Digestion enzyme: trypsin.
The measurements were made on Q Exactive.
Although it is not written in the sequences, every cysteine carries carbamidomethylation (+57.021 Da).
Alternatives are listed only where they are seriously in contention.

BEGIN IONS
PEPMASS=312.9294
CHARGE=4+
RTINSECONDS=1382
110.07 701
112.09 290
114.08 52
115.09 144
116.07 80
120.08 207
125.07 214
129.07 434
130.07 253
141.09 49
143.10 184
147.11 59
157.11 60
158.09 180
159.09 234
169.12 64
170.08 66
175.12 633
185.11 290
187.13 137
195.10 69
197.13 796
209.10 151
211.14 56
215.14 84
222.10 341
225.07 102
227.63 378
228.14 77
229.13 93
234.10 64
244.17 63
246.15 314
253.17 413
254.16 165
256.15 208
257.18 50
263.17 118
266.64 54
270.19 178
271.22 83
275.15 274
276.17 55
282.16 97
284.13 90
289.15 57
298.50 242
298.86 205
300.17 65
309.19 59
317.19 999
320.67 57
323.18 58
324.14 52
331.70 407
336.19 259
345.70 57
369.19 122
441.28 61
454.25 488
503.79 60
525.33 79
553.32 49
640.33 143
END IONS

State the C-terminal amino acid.
Arginine, symbol R.

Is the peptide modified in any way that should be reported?
Negative.

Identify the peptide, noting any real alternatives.
EILRPWHAAR
Certainty: near certain

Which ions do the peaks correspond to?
{"110.07": "immonium H", "112.09": "immonium R-17", "158.09": "y1-17", "159.09": "immonium W", "175.12": "y1", "209.10": "internal HA", "215.14": "a2", "227.63": "y4^2", "229.13": "y2-17", "246.15": "y2", "254.16": "internal RP", "270.19": "internal LR", "298.50": "y7^3", "300.17": "y3-17", "317.19": "y3", "320.67": "y5^2", "324.14": "internal WH", "336.19": "y8^3", "369.19": "y6^2", "454.25": "y4", "503.79": "y8^2", "553.32": "internal LRPW", "640.33": "y5"}